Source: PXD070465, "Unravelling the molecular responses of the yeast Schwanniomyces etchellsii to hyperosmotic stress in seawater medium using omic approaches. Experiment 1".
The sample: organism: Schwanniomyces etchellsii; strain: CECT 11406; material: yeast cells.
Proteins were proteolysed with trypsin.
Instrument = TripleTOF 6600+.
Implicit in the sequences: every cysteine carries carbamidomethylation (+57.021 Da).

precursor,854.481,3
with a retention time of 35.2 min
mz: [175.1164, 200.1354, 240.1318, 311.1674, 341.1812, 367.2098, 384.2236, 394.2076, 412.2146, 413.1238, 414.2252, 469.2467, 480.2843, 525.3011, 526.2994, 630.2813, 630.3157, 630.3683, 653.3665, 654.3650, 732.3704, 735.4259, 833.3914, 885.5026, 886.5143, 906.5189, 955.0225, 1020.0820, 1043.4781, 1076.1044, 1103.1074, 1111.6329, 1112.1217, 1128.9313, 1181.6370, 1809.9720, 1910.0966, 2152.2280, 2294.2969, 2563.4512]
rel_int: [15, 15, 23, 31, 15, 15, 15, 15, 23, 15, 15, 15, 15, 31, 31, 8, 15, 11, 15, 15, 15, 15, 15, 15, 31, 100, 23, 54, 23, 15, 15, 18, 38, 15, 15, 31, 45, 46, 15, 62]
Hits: {"TPAAAIQVPIGAESELKGVVNIIDR": "90%"}
Modifications: none; Theoretical neutral mass: 2560.4225 Da; Matched intensity: 26%; Backbone bonds with an ion: 8 of 24; Observed mass: 2560.421 Da
Explained peaks: [(175.1164, "y1"), (240.1318, "internal-PAA"), (311.1674, "internal-PAAA"), (341.1812, "b4"), (394.2076, "b5-H2O"), (412.2146, "b5"), (525.3011, "b6"), (630.3683, "y5"), (653.3665, "b7"), (885.5026, "y8"), (955.0225, "y18++"), (1809.9720, "y17")]